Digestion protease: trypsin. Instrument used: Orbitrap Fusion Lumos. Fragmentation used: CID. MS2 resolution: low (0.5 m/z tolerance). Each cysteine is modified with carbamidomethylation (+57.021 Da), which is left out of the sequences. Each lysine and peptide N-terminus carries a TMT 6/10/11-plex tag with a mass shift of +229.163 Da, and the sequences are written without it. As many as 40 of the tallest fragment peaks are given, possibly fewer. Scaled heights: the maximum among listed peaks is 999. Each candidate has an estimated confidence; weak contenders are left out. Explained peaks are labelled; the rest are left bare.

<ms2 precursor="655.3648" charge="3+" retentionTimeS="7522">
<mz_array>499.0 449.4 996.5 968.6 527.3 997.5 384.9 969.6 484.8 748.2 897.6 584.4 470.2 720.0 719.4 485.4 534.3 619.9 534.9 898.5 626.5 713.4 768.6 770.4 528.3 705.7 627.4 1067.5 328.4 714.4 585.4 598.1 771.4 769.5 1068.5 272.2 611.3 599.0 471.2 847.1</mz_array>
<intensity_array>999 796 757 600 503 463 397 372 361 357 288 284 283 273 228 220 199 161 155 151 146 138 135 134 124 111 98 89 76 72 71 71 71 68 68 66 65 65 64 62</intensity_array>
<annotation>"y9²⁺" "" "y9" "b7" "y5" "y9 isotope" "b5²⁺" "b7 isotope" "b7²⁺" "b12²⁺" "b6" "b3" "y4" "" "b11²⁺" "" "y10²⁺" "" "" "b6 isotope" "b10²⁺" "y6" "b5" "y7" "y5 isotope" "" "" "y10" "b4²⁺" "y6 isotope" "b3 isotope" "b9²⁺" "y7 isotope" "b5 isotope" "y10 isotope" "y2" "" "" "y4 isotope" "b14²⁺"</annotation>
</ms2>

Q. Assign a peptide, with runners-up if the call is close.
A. LLQALEAPEGWGPTPR
Probability correct: 0.99

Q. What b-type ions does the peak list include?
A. b3, b4, b5, b6, b7, b9, b10, b11, b12 and b14.